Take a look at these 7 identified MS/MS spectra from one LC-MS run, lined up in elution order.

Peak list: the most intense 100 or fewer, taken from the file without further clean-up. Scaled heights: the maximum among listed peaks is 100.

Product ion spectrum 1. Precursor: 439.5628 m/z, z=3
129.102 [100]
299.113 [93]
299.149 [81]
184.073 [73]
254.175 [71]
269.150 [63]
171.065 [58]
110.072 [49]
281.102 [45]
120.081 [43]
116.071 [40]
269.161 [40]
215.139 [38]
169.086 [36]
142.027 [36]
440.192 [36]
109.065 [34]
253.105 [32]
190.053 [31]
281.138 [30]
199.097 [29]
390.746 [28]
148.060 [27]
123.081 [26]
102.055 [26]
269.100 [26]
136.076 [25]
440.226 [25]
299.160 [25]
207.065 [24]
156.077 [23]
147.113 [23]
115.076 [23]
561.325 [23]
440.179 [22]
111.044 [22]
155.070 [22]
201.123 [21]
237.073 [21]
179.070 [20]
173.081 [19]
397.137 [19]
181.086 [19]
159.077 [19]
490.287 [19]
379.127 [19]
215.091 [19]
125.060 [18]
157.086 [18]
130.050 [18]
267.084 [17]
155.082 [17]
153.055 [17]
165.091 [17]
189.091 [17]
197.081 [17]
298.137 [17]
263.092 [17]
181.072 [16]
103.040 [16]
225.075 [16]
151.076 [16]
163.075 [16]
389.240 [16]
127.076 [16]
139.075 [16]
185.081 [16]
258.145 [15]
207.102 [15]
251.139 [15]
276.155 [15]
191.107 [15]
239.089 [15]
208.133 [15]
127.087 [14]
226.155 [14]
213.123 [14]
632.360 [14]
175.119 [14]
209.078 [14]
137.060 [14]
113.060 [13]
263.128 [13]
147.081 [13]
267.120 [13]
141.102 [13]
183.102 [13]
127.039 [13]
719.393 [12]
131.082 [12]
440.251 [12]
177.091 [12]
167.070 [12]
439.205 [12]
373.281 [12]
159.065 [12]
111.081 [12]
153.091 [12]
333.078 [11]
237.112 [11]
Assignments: 102.055: Imm-E, 129.102: y1-18, 147.113: y1, 226.155: b2, 258.145: y2-18, 276.155: y2, 389.240: y3, 490.287: y4, 561.325: y5, 632.360: y6, 719.393: y7
Ranked matches:
1) PKADDASAATIEK, 0.90
Modifications: none
Error: +3.5 ppm
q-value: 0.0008

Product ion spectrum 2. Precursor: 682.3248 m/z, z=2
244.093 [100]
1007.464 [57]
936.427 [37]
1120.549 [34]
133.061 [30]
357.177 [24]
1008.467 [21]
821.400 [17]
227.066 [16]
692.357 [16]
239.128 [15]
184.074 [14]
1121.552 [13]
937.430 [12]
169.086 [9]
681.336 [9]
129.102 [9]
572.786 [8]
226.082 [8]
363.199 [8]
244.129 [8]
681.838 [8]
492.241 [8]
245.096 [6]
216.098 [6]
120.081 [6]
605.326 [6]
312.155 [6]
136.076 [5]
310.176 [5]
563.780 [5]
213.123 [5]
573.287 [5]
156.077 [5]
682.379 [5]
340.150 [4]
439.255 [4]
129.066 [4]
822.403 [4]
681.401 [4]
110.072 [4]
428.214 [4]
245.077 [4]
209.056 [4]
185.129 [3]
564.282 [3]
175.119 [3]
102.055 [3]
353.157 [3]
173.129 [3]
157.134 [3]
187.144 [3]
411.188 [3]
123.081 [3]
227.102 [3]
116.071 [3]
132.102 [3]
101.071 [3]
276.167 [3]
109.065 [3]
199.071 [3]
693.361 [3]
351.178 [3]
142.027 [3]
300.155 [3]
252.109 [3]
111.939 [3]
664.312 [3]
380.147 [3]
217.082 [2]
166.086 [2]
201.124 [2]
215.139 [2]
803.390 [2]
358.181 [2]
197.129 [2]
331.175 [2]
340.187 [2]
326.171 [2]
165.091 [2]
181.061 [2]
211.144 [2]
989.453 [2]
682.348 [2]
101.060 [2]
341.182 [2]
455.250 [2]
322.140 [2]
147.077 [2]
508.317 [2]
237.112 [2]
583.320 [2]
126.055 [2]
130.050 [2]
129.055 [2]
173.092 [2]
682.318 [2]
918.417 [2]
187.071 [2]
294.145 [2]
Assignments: 101.071: Imm-Q, 102.055: Imm-E, 157.134: LA-28 internal, 173.129: SL-28 internal, 175.119: y1, 185.129: LA internal, 187.071: AD internal, 199.071: ES-18 internal, 201.124: SL internal, 216.098: a2, 217.082: ES internal, 226.082: b2-18, 227.066: b2-17, 244.093: b2, 245.077: DE internal, 245.096: b2 isotope, 276.167: y2, 300.155: LAD internal, 340.150: b3-17, 357.177: b3, 358.181: b3 isotope, 363.199: y3, 411.188: b4-17, 428.214: b4, 492.241: y4, 605.326: y5, 682.318: precursor^2, 692.357: y6, 693.361: y6 isotope, 803.390: y7-18, 821.400: y7, 822.403: y7 isotope, 918.417: y8-18, 936.427: y8, 937.430: y8 isotope, 989.453: y9-18, 1007.464: y9, 1008.467: y9 isotope, 1120.549: y10, 1121.552: y10 isotope
Ranked matches:
1) DQLADESLESTR, 0.99
Modifications: none
Error: +6.4 ppm
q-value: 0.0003

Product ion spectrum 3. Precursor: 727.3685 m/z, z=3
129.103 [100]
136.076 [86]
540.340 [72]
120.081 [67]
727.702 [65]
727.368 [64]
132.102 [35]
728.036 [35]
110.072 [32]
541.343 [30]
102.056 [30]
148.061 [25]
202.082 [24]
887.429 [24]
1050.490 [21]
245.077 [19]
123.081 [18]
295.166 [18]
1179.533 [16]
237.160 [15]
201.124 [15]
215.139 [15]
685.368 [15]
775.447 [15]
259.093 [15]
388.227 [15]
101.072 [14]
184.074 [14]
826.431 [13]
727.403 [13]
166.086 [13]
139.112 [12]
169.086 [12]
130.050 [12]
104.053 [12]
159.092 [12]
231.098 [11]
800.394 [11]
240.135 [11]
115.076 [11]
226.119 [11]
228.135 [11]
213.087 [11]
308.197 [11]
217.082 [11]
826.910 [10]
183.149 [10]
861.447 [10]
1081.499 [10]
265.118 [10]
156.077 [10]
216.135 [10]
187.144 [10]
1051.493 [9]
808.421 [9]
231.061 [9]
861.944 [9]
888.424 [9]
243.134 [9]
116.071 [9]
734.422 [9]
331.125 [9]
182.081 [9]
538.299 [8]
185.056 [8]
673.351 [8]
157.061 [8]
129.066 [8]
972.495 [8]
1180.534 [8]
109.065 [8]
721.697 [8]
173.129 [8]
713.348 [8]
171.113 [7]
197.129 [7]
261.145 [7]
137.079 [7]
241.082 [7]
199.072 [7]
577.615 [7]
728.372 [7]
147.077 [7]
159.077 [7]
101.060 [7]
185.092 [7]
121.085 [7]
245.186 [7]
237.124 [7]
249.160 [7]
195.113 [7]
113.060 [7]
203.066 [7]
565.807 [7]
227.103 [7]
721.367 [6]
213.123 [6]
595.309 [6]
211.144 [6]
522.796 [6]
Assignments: 102.056: Imm-E, 120.081: Imm-F, 121.085: Imm-F isotope, 136.076: Imm-Y, 137.079: Imm-Y isotope, 182.081: y1, 184.074: b2-18, 185.056: b2-17, 202.082: b2, 331.125: b3, 538.299: y4, 565.807: b10^2, 673.351: b6, 685.368: y5, 721.367: precursor-18^3, 721.697: precursor-18^3 isotope, 727.368: precursor^3, 727.702: precursor^3 isotope, 728.036: precursor^3 2nd isotope, 728.372: precursor^3 3rd isotope, 800.394: y6, 861.447: y14^2, 861.944: y14^2 isotope, 887.429: y7, 1050.490: y8, 1051.493: y8 isotope, 1179.533: y9, 1180.534: y9 isotope
Ranked matches:
1) SNEKTISKLEYSDFSIRY, 0.99
Modifications: none
Error: +1.8 ppm
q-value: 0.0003

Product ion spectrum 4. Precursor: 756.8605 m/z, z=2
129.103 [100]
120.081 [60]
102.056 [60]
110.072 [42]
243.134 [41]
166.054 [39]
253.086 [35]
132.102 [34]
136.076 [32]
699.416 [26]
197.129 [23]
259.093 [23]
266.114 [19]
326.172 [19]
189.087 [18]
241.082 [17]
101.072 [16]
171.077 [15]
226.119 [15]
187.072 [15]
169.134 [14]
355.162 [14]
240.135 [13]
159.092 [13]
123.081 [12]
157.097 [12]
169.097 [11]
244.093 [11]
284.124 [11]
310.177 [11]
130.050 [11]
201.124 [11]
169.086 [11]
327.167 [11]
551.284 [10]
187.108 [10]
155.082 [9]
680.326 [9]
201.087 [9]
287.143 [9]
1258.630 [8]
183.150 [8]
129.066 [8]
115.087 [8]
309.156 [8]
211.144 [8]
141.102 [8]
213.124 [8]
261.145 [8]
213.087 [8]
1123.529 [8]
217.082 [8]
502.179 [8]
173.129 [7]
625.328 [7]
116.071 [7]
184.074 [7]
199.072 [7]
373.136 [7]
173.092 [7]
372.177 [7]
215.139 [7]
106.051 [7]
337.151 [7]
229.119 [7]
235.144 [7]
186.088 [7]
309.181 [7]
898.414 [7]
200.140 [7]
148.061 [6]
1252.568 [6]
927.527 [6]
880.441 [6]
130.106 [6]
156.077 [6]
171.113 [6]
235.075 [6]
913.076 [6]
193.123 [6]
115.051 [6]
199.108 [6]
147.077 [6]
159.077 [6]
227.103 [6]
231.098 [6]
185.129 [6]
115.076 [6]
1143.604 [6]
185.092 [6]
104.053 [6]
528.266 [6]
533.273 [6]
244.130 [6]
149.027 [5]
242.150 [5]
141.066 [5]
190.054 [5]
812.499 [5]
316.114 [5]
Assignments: 102.056: a1, 132.102: y1, 159.077: a2, 187.072: b2, 226.119: GPA internal, 243.134: y2-18, 244.093: GGE internal, 261.145: y2, 266.114: b3-18, 284.124: b3, 316.114: GEE internal, 326.172: PVE internal, 327.167: a4, 337.151: b4-18, 355.162: b4, 372.177: y3-18, 373.136: GGEE internal, 533.273: b6-18, 551.284: b6, 680.326: b7, 880.441: b9, 1123.529: b12, 1252.568: b13
Ranked matches:
1) EGPAPVESLGGEEEI, 0.99
Modifications: none
Error: +4.8 ppm
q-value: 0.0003

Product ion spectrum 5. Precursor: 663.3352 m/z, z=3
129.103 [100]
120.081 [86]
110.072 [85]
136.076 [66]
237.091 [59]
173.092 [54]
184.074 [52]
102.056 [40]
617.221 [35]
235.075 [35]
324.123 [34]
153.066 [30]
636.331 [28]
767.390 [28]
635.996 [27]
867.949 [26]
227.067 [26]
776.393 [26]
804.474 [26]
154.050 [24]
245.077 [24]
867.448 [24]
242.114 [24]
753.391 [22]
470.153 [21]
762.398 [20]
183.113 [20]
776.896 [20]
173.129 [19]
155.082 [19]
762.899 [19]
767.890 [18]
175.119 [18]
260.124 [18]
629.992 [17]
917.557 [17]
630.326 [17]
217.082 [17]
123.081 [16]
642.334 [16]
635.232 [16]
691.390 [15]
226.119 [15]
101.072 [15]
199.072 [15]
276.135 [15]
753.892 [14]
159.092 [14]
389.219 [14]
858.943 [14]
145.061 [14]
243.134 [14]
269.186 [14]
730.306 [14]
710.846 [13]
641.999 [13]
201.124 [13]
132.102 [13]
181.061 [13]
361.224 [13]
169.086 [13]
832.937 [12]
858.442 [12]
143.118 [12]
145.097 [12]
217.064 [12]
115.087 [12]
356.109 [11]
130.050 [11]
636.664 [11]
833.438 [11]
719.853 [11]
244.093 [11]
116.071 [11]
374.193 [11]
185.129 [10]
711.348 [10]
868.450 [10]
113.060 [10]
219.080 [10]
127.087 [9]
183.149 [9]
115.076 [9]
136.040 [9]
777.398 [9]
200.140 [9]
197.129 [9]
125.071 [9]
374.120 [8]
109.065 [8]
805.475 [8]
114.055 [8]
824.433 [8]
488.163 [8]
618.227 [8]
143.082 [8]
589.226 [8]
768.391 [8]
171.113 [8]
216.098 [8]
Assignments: 102.056: a1, 110.072: Imm-H, 120.081: Imm-F, 173.092: y2-64, 217.082: a2, 219.080: y2-18, 227.067: b2-18, 237.091: y2, 245.077: b2, 260.124: y3-64, 324.123: y3, 356.109: b3-18, 374.120: b3, 470.153: b4-18, 488.163: b4, 617.221: b5-18, 618.227: b5-18 isotope, 635.232: b5, 641.999: precursor-64^3, 642.334: precursor-64^3 isotope, 710.846: b13-18^2, 711.348: b13-18^2 isotope, 719.853: b13^2, 730.306: b6-18, 767.390: b14-18^2, 767.890: b14-18^2 isotope, 768.391: b14-18^2 2nd isotope, 776.393: b14^2, 776.896: b14^2 isotope, 777.398: b14^2 2nd isotope, 832.937: b15^2, 833.438: b15^2 isotope, 867.448: b16-18^2, 867.949: b16-18^2 isotope, 868.450: b16-18^2 2nd isotope
Ranked matches:
1) EDENFILKHTGPGILSM[Oxidation]A, 0.99
Modifications: oxidation on M17
Error: +5.9 ppm
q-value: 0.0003

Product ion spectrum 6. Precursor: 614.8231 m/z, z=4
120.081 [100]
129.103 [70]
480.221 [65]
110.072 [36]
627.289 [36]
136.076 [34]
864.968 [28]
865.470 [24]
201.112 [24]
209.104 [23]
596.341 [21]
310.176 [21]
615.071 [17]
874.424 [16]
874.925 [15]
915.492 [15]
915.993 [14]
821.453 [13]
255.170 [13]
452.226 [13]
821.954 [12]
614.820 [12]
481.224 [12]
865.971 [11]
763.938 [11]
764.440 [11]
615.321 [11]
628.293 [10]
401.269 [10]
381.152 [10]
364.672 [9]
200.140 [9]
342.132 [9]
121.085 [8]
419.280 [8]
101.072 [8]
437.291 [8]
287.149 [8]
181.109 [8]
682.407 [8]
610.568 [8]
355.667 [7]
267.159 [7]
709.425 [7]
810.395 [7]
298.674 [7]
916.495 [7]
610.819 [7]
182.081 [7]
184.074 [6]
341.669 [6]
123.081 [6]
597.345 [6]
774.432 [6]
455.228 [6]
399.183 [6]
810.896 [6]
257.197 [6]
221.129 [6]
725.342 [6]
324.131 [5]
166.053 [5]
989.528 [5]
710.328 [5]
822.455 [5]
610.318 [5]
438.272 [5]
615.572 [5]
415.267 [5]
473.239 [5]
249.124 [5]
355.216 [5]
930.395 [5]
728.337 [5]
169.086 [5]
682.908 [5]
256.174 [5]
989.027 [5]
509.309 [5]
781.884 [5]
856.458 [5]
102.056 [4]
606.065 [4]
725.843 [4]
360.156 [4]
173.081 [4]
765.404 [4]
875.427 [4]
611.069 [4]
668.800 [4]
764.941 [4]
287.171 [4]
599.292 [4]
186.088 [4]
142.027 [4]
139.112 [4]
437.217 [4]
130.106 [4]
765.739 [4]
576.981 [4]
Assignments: 101.072: Imm-Q, 110.072: Imm-H, 120.081: Imm-F, 121.085: Imm-F isotope, 136.076: Imm-Y, 181.109: a2, 182.081: y1, 186.088: GQ internal, 200.140: AK internal, 209.104: b2, 221.129: FT-28 internal, 249.124: FT internal, 257.197: KK internal, 287.171: SAK internal, 298.674: y5^2, 310.176: y2, 324.131: b3, 355.216: y6^2, 355.667: b7-18^2, 364.672: b7^2, 381.152: b4, 399.183: b8-18^2, 415.267: SAKK internal, 438.272: y3, 452.226: a5, 480.221: b5, 481.224: b5 isotope, 509.309: y4, 576.981: y15^3, 596.341: y5, 597.345: y5 isotope, 599.292: a6, 610.318: precursor-18^4, 610.568: precursor-17^4, 610.819: precursor-17^4 isotope, 611.069: precursor-17^4 2nd isotope, 614.820: precursor^4, 615.071: precursor^4 isotope, 615.321: precursor^4 2nd isotope, 615.572: precursor^4 3rd isotope, 627.289: b6, 628.293: b6 isotope, 668.800: b12^2, 682.407: y12^2, 682.908: y12^2 isotope, 709.425: y6, 710.328: b7-18, 725.342: b13^2, 725.843: b13^2 isotope, 728.337: b7, 763.938: y13^2, 764.440: y13^2 isotope, 764.941: y13^2 2nd isotope, 781.884: b14^2, 810.395: b15^2, 810.896: b15^2 isotope, 821.453: y14^2, 821.954: y14^2 isotope, 822.455: y14^2 2nd isotope, 856.458: y15-17^2, 864.968: y15^2, 865.470: y15^2 isotope, 865.971: y15^2 2nd isotope, 874.424: b16^2, 874.925: b16^2 isotope, 875.427: b16^2 2nd isotope, 915.492: y16^2, 915.993: y16^2 isotope, 916.495: y16^2 2nd isotope, 930.395: b9, 989.027: y17^2, 989.528: y17^2 isotope
Ranked matches:
1) HADGVFTSDYSRLLGQISAKKY, 0.99
Modifications: none
Error: +5.6 ppm
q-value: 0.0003

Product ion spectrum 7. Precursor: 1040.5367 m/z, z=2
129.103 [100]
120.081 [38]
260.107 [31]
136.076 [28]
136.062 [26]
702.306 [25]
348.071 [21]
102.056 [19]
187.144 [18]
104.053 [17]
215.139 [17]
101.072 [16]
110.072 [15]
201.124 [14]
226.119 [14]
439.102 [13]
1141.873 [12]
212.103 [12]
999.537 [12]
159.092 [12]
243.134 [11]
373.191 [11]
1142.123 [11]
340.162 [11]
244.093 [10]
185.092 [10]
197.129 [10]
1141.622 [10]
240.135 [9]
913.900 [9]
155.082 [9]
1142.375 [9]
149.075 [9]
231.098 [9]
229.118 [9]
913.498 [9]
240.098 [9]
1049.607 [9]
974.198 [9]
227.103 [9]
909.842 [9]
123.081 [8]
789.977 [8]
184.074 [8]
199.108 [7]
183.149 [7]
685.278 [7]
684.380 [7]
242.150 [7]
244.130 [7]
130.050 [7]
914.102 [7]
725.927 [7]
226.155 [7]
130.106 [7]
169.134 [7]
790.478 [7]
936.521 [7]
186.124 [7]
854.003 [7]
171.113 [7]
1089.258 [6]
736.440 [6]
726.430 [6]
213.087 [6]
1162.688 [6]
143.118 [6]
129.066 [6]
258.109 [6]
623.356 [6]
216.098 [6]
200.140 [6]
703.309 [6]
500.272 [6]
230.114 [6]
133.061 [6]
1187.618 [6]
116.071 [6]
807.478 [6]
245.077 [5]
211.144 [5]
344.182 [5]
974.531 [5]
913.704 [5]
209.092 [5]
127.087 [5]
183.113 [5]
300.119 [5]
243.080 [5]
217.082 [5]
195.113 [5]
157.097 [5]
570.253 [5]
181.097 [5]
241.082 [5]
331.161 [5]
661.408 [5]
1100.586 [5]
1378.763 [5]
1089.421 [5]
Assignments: 101.072: Imm-Q, 102.056: Imm-E, 120.081: Imm-F, 133.061: y1, 136.076: Imm-Y, 244.093: y2-18, 245.077: y2-17, 623.356: b5, 685.278: y6-17, 702.306: y6, 703.309: y6 isotope, 736.440: b6, 807.478: b7, 936.521: b8, 1049.607: b9, 1162.688: b10, 1378.763: b12
Ranked matches:
1) LAKYFLAELLSEPNQTEN, 0.90
Modifications: none
Error: +3.1 ppm
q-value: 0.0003

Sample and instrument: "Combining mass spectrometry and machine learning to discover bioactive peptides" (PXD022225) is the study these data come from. The sample under study is from Mus musculus. The samples were not digested with a protease. Fragmented by HCD.